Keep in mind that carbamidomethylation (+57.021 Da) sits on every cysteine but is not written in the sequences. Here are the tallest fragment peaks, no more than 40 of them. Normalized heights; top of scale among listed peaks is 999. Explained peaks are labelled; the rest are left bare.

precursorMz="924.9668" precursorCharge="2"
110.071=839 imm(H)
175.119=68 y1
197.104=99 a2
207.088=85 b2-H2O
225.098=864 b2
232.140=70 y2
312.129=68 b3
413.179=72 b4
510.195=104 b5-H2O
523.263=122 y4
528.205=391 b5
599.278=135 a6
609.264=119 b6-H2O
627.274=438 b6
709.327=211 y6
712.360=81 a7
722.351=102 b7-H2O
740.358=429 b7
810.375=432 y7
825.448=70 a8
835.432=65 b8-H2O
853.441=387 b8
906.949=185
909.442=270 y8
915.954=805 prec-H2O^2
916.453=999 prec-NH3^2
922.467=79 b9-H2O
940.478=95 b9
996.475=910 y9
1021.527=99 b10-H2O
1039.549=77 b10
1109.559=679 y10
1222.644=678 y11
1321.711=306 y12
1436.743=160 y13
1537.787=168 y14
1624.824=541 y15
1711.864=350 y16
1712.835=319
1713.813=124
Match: HSSTDVLLSVTGEQYGR
Confidence in the match: probable
PTMs: none; Chemical formula: C78H125N23O29; Calculated monoisotopic mass: 1847.9014 Da; Explained intensity: 95%; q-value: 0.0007; Protein match: Stromal cell-derived factor 2 (Sdf2, Q9DCT5); Residues: 152-168; Protein's organism: Mus musculus; Measured neutral mass: 1847.919 Da; Order taken from the database: G12-E13, Q14-Y15

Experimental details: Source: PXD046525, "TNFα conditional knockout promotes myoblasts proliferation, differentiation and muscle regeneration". Sample: Mus musculus. Sample conditions: material: primary myoblasts; genotype: floxed control (Tnf flox); time: 2 days differentiation; extract: nuclear protein fraction. The digesting enzyme was trypsin. Tandem mass spectra were obtained on Orbitrap Exploris 480 by means of HCD fragmentation.